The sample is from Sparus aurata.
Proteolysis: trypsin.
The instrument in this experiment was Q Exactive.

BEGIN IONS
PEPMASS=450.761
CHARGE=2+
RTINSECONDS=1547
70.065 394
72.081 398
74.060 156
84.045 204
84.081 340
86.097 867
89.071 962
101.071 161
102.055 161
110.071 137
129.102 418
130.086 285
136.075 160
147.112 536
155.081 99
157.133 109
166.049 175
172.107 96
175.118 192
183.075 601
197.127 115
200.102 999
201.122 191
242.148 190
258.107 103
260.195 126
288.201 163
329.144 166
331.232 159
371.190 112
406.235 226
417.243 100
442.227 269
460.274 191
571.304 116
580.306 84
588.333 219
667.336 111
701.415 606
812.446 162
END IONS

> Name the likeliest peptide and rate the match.
AQIQEAIK
Certainty: confident

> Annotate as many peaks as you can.
y1	147.112
y2	260.195
y3	331.232
y4	460.274
y5	588.333
y6	701.415
b2	200.102
y1-18	129.102
y1-17	130.086
y5-17	571.304
y7-17	812.446
y7-18^2	406.235
b2-17	183.075
a2	172.107
int(QI)	242.148
int(QE)	258.107
int(QEA)	329.144
int(IQE)	371.190
int(IQEA)	442.227
immonium E-18	84.045
immonium K-17	84.081
immonium L/I	86.097
immonium Q	101.071
immonium E	102.055

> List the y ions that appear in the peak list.
y1, y2, y3, y4, y5 and y6.

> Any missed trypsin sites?
The peptide contains none.

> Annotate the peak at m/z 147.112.
What appears at m/z 147.112 is y1, namely the last residue (K), charge 1+.